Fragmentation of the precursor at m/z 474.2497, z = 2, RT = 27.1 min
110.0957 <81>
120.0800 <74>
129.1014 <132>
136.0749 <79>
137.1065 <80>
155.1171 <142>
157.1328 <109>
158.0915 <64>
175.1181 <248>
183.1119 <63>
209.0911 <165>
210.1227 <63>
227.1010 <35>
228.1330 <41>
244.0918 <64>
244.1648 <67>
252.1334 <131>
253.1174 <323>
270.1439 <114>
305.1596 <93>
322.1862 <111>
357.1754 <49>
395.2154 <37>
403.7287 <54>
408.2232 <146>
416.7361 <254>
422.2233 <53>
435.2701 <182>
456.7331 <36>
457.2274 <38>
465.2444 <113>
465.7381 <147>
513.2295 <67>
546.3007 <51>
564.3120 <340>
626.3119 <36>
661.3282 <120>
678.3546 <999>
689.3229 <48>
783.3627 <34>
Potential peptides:
1) [+26.0157]-DKNELFR (prob. 90%)
Mass error: -2.5 ppm; Intensity explained: 67%; Backbone bonds with an ion: 6 of 6; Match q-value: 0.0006; Protein's organism: Flavobacterium johnsoniae
Peaks accounted for:
110.0957 <81> = unknown
120.0800 <74> = F immonium
129.1014 <132> = unknown
136.0749 <79> = unknown
137.1065 <80> = unknown
155.1171 <142> = unknown
157.1328 <109> = unknown
158.0915 <64> = y1-NH3
175.1181 <248> = y1
183.1119 <63> = unknown
209.0911 <165> = unknown
210.1227 <63> = unknown
227.1010 <35> = unknown
228.1330 <41> = unknown
244.0918 <64> = int(NE)
244.1648 <67> = unknown
252.1334 <131> = b2-H2O
253.1174 <323> = b2-NH3
270.1439 <114> = b2
305.1596 <93> = y2-NH3
322.1862 <111> = y2
357.1754 <49> = int(NEL)
395.2154 <37> = y6-NH3++
403.7287 <54> = y6++
408.2232 <146> = unknown
416.7361 <254> = unknown
422.2233 <53> = unknown
435.2701 <182> = y3
456.7331 <36> = unknown
457.2274 <38> = unknown
465.2444 <113> = p-H2O++
465.7381 <147> = p-NH3++
513.2295 <67> = b4
546.3007 <51> = y4-H2O
564.3120 <340> = y4
626.3119 <36> = b5
661.3282 <120> = y5-NH3
678.3546 <999> = y5
689.3229 <48> = unknown
783.3627 <34> = unknown

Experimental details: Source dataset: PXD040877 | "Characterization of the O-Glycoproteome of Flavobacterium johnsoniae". Biological source: Flavobacterium johnsoniae UW101. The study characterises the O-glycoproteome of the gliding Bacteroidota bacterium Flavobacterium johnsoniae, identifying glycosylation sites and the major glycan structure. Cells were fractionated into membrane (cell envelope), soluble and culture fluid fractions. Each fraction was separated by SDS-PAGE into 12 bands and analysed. Sample conditions: strain: UW101; extract: SDS-PAGE gel bands, trypsin digest. The proteins underwent trypsin digestion. Acquired on Orbitrap Fusion Lumos.